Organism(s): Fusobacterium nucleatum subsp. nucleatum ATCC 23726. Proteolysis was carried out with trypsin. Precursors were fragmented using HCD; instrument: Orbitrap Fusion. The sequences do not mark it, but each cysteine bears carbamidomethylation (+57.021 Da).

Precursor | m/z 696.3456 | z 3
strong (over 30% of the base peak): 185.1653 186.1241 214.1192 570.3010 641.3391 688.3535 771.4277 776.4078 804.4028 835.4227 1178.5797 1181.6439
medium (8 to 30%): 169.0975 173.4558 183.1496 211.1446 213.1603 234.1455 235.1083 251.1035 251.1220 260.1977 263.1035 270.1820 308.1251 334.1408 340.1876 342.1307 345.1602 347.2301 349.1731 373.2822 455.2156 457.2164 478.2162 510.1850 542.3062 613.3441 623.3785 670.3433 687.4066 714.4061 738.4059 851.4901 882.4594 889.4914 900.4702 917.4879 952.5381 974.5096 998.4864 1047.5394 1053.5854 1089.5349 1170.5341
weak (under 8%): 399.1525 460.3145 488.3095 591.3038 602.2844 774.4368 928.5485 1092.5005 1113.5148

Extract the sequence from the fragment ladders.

Converting the precursor at m/z 696.3456 (3+) to neutral mass gives 2086.015 Da.

For the y series, read from the C-terminus and start from water plus a proton (19.018):
y2 234.1455: +215.1277 = perhaps K + S (order unknown)
y3 349.1731: +115.0276 = D
y4 478.2162: +129.0431 = E
y5 591.3038: +113.0876 = L/I
y6 688.3535: +97.0497 = P
y7 835.4227: +147.0692 = F
y8 998.4864: +163.0637 = Y
y9 1113.5148: +115.0284 = a mass that would fit D
y10 1170.5341: +57.0193 = G
Between the last y ion and the whole peptide (MH+): 916.49 = residues left unassigned

b ions, from the N-terminus, starting at a proton (1.007):
b ion 457.2164: +456.2091 = residues left unassigned
b ion 570.3010: +113.0846 = L/I
b ion 641.3391: +71.0381 = A
b ion 804.4028: +163.0637 = Y
b ion 917.4879: +113.0851 = L/I
b ion 974.5096: +57.0217 = G
b ion 1089.5349: +115.0253 = a mass that would fit D

The steps fix <456.2091>LAYLG<115.0253>YFPLED<215.1277>, where a mass stands for residues that they leave open. L is written for L/I.

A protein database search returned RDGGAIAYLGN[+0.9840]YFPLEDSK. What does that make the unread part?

Gap 456.2091 -> RDGGA (456.208)
Gap 115.0253 -> N[+0.9840] (115.027)
Gap 215.1277 -> SK (215.127)
The peptide's calculated mass is 2086.001 Da.

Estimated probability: 0.99
Matched peaks: y2 (234.1455), internal-PLE (340.1876), y3 (349.1731), internal-PLED (455.2156), b5 (457.2164), y4 (478.2162), a6 (542.3062), b6 (570.3010), y5 (591.3038), a7 (613.3441), b7 (641.3391), y6-H2O (670.3433), y6 (688.3535), a8 (776.4078), b8 (804.4028), y7 (835.4227), a9 (889.4914), b9 (917.4879), b10 (974.5096), y8 (998.4864), b11 (1089.5349), y9 (1113.5148), y10 (1170.5341)